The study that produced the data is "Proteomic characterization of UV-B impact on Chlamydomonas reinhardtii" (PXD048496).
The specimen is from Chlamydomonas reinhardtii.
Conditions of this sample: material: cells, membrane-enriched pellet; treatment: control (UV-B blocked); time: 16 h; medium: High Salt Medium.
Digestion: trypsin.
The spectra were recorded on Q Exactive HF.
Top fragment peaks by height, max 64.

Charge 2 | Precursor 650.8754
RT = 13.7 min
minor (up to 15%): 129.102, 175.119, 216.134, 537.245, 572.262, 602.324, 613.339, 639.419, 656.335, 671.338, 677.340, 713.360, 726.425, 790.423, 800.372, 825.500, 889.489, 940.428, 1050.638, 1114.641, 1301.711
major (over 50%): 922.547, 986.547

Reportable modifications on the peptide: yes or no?
Yes: oxidation on M8.

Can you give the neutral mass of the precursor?
1299.736 Da, found by subtracting 1.00728 from the m/z and multiplying the difference by 2.

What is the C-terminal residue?
R = arginine.

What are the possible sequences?
VSKPVLNM[Oxidation]LQR
Est. probability: 0.99

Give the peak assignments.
{"y8-CH4SO": 922.547, "y8": 986.547, "y6": 790.423, "y6-CH4SO": 726.425, "y7": 889.489, "y7-CH4SO": 825.500, "y5": 677.340, "y5-CH4SO": 613.339, "y9": 1114.641, "y9-CH4SO": 1050.638, "y1": 175.119}

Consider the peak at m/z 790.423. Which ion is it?
The m/z 790.423 peak is y6, meaning the last 6 residues (LNMLQR), charge 1+.